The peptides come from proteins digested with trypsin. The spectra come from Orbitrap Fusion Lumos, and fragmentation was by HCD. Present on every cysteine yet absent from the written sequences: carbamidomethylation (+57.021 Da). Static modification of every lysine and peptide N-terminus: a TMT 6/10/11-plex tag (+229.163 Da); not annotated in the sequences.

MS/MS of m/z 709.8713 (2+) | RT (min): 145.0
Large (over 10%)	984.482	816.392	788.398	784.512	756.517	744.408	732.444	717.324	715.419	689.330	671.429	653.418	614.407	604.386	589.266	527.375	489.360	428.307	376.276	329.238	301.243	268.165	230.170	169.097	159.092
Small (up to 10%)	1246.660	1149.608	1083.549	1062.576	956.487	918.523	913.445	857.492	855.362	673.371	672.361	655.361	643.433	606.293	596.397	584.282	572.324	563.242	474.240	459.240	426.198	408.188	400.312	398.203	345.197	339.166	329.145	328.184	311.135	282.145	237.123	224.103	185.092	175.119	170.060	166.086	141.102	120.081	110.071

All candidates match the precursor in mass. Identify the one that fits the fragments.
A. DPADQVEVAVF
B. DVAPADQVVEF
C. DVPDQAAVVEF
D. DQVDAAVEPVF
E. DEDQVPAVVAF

Which one? E, DEDQVPAVVAF. Count of matched b and y ions: 4 for A, 2 for B, 2 for C, 3 for D and 10 for E.

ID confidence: near certain
Fragment annotation:
717.324: b4
816.392: b5
230.170: intact tag
589.266: b3
984.482: b7
788.398: a5
268.165: int. VPA
689.330: a4
166.086: y1
120.081: F immonium
913.445: b6
956.487: a7
237.123: y2
345.197: b1
474.240: b2
1083.549: b8